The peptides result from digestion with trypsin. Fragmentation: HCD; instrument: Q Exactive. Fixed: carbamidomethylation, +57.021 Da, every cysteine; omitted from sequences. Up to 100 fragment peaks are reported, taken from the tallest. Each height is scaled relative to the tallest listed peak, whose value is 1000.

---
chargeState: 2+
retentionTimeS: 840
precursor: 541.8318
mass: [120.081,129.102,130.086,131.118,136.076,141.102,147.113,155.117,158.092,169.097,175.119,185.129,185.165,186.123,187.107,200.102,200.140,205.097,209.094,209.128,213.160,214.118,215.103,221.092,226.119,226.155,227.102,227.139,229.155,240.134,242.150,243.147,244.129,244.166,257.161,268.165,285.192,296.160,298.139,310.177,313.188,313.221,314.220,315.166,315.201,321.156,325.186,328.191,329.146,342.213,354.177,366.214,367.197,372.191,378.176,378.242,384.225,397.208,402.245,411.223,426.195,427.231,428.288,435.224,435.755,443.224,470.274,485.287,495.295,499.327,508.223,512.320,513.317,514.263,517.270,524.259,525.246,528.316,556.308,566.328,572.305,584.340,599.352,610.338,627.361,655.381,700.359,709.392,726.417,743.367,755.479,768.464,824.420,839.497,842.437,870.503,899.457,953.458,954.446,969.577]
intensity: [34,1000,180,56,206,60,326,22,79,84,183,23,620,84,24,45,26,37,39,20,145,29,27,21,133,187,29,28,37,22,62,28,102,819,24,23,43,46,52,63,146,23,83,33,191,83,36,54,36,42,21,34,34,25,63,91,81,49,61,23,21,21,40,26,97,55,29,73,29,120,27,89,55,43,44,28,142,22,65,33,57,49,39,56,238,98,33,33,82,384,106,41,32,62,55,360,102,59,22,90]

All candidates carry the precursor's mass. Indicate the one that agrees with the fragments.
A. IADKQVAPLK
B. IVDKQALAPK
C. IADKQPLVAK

Answer: B

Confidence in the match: near certain, 99%
Fragment annotation: y1-H2O+ = 129.102, y1-NH3+ = 130.086, y1+ = 147.113, a2+ = 185.165, b2+ = 213.160, y2-H2O+ = 226.155, y2-NH3+ = 227.139, y2+ = 244.166, b3-H2O+ = 310.177, QAL internal = 313.188, y3+ = 315.201, b3+ = 328.191, DKQ internal = 372.191, y7++ = 378.242, QALA internal = 384.225, y4+ = 428.288, y8++ = 435.755, DKQA internal = 443.224, y9++ = 485.287, y5+ = 499.327, b5-H2O+ = 566.328, b5+ = 584.340, b6+ = 655.381, y7+ = 755.479, b7+ = 768.464, b8+ = 839.497, y8+ = 870.503, y9+ = 969.577